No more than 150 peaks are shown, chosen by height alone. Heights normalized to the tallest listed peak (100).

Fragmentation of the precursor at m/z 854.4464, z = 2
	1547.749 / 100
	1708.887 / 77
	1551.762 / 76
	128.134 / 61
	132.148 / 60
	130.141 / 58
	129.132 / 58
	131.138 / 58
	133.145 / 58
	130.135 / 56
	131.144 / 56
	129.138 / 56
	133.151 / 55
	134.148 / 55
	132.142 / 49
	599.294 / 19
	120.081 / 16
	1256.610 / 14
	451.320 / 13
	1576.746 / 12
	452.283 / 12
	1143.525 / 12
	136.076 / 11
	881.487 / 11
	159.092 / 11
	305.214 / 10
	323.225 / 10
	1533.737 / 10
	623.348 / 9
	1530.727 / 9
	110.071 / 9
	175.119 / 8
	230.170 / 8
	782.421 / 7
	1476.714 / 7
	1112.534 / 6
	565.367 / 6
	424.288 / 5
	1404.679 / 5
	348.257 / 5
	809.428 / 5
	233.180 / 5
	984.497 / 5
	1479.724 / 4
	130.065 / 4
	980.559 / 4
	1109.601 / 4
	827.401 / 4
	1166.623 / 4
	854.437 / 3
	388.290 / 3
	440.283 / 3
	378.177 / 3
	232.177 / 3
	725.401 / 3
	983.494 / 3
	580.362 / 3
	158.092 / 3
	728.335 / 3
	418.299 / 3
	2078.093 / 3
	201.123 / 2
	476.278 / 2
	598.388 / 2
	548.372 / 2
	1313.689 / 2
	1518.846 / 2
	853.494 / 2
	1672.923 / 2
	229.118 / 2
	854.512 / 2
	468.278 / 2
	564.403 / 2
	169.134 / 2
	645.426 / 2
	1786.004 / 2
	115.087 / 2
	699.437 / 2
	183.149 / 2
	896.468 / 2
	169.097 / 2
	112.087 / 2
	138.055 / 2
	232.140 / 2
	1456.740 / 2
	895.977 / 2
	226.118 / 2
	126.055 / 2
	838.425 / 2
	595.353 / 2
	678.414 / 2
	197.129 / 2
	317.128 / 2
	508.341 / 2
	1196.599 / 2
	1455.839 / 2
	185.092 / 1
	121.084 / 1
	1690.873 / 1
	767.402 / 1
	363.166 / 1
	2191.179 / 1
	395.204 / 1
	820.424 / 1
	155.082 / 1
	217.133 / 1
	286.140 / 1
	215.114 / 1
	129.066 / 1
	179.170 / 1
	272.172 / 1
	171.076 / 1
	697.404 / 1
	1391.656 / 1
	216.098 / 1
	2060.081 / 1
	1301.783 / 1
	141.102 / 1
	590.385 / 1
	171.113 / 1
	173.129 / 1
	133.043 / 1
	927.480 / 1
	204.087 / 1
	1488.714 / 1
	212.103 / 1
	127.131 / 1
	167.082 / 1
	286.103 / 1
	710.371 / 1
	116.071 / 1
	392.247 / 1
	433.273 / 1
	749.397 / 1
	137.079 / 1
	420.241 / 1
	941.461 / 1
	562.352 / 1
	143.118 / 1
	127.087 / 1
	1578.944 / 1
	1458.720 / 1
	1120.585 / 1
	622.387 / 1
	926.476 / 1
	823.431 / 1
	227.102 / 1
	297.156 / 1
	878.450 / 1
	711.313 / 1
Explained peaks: 112.087: Imm-R-NH3 | 120.081: Imm-F | 121.084: Imm-F 13C | 127.131: reporter | 128.134: reporter | 129.132: reporter | 129.138: reporter | 130.135: reporter | 130.141: reporter | 131.138: reporter | 131.144: reporter | 132.142: reporter | 132.148: reporter | 133.043: Imm-C(cam) | 133.145: reporter | 133.151: reporter | 134.148: reporter | 136.076: Imm-Y | 137.079: Imm-Y 13C | 158.092: y1-NH3 | 175.119: y1 | 215.114: y2-NH3 | 232.140: y2 | 286.140: internal VEG | 305.214: tag ion | 317.128: internal C[+57.0215]GV | 378.177: y3-NH3 | 395.204: y3 | 424.288: a1 | 452.283: b1 | 565.367: b2 | 599.294: y5 | 697.404: a3 | 711.313: y6-NH3 | 725.401: b3 | 728.335: y6 | 782.421: b4 | 827.401: y7 | 853.494: a5 | 881.487: b5 | 926.476: y8 | 927.480: y8 13C | 980.559: b6 | 983.494: y9 | 1109.601: b7 | 1143.525: y10 | 1166.623: b8 | 1256.610: y11 | 1313.689: b9
Top candidate: [+304.2071]-FLC[+57.0215]GVVEGFYGR (0.99)
Elemental formula: C73[13C]7H119N17[15N]2O20S | Calculated mass: 1706.8775 Da | Mass error: +0.4 ppm | Share of listed intensity explained: 63% | Bond coverage: 11 of 11 | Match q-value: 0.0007 | Protein: Protein O-GlcNAcase (Oga, Q8VIJ5) | Protein positions: 60-71 | Organism: Rattus norvegicus

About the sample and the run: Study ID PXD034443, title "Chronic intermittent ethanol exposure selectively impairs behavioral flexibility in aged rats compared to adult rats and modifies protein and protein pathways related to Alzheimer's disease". Sampled organism(s): Rattus norvegicus. The sample: material: hippocampus; time: aged (70 weeks old at start); tmt mix: ethanol gavage and water gavage rats; fraction: 20. Enzyme used for proteolysis: trypsin. Acquisition was done on Q Exactive HF.